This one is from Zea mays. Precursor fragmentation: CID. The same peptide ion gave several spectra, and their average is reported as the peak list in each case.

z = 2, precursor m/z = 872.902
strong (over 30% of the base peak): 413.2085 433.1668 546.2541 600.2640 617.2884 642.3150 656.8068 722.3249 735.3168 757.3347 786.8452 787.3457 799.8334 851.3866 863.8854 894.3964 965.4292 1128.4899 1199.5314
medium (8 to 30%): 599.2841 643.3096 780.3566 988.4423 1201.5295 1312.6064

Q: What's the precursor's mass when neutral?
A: Evaluating 2 × (m/z − 1.00728) gives 1743.789 Da.

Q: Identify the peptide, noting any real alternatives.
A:
* ATEMLAYAHDTQHEK [0.99]

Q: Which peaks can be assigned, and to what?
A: 413.21 is y3, 433.17 is b4, 546.25 is b5, 599.28 is b6-H2O, 600.26 is y10++, 617.29 is b6, 642.32 is y5, 643.31 is y5 13C, 656.81 is y11++, 722.32 is y12++, 735.32 is b13++, 757.33 is y6, 780.36 is b7, 786.85 is y13++, 787.35 is y13++ 13C, 799.83 is b14++, 851.39 is b8, 863.89 is precursor-H2O++, 894.40 is y7, 965.43 is y8, 988.44 is b9, 1128.49 is y9, 1199.53 is y10, 1312.61 is y11